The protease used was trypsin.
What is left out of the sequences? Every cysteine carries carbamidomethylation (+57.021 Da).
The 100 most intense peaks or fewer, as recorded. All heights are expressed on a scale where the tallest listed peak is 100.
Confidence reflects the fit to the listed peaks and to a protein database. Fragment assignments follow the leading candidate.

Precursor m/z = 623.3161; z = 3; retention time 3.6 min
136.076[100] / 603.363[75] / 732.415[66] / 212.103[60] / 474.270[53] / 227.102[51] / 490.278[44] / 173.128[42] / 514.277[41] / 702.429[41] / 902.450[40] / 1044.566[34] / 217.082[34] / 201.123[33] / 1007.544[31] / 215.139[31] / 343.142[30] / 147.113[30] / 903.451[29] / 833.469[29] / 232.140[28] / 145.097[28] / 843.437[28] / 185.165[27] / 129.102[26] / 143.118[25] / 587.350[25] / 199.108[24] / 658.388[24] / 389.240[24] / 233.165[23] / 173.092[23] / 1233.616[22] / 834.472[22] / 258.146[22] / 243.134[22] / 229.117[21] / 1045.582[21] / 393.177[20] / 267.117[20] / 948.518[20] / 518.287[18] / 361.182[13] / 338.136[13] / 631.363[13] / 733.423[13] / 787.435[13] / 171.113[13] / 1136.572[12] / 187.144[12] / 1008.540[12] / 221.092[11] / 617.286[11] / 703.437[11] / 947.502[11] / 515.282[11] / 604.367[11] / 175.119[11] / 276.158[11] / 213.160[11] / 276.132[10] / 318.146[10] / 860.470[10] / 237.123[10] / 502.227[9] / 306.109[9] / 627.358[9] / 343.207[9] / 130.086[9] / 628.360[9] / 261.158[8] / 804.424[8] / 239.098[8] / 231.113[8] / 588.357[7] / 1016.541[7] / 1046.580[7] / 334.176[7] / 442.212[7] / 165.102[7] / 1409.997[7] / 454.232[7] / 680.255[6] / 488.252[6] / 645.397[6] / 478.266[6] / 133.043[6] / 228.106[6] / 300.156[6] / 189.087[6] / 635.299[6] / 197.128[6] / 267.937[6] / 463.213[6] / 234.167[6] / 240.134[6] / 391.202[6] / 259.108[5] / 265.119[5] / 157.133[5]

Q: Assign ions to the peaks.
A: 129.10: y1-H2O, 130.09: y1-NH3, 136.08: imm(Y), 145.10: a2, 147.11: y1, 173.09: b2, 258.15: y2-H2O, 276.16: y2, 300.16: int GIE, 318.15: b3-H2O, 334.18: int YGI, 389.24: y3, 393.18: b4, 463.21: int YGIE, 488.25: b5-H2O, 502.23: int PEFQ, 518.29: y4, 617.29: b6-H2O, 631.36: y5, 635.30: b6, 732.42: y6, 733.42: y6 13C, 843.44: y7-NH3, 860.47: y7, 1007.54: y8, 1008.54: y8 13C, 1136.57: y9, 1233.62: y10

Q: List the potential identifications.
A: ATYGIEPEFQTIEIEK
Confidence in the match: confident, 99%
Alternative assignments: -

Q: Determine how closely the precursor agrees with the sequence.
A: The m/z calculates to 623.3156, so the error is +0.7 ppm.